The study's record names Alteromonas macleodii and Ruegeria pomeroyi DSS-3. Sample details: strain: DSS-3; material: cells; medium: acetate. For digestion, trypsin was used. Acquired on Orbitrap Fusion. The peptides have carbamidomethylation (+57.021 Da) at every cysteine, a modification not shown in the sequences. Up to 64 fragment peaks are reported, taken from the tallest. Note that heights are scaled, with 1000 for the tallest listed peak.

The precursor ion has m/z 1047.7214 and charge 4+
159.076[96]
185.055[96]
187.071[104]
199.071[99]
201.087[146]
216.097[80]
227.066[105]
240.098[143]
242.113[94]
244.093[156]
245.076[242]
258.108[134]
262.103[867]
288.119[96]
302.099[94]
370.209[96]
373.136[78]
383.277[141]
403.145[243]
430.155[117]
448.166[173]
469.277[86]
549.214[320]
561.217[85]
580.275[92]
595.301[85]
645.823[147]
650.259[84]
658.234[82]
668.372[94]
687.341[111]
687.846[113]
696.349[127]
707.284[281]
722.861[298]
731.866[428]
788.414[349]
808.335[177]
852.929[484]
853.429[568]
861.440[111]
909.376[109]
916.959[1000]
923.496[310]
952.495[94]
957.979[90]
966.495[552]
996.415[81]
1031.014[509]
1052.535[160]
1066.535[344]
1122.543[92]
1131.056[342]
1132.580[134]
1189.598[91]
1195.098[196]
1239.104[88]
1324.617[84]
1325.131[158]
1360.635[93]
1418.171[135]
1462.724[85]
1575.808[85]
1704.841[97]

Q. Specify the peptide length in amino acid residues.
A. Peptide length = 39 residues.

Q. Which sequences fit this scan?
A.
- LIRPEQADEHTTALEQVEAEQSGDADTEQSTTGTTGEDQ (99%)

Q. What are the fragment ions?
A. internal TG = 159.076 | internal AD = 187.071 | internal EA = 201.087 | internal QS = 216.097 | internal EQ-H2O = 240.098 | y2-H2O = 244.093 | y2-NH3 = 245.076 | internal EQ = 258.108 | y2 = 262.103 | internal ADT = 288.119 | internal DAD = 302.099 | y3-H2O = 373.136 | b3 = 383.277 | internal DADT = 403.145 | y4-H2O = 430.155 | y4 = 448.166 | y5 = 549.214 | b10++ = 595.301 | b11++ = 645.823 | y6 = 650.259 | b12-H2O++ = 687.341 | b12-H2O++ isotope = 687.846 | b12++ = 696.349 | y7 = 707.284 | b13-H2O++ = 722.861 | b13++ = 731.866 | b14++ = 788.414 | y8 = 808.335 | b15++ = 852.929 | b15++ isotope = 853.429 | y9 = 909.376 | b16++ = 916.959 | b8 = 923.496 | b17-NH3++ = 957.979 | b17++ = 966.495 | y10 = 996.415 | b18++ = 1031.014 | b9 = 1052.535 | b19++ = 1066.535 | b20-NH3++ = 1122.543 | b20++ = 1131.056 | b10 = 1189.598 | b24++ = 1324.617 | b13 = 1462.724 | b14 = 1575.808 | b15 = 1704.841

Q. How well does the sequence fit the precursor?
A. Error in ppm: +0.7 (calculated m/z 1047.7206).

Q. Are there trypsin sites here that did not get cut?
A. None were missed.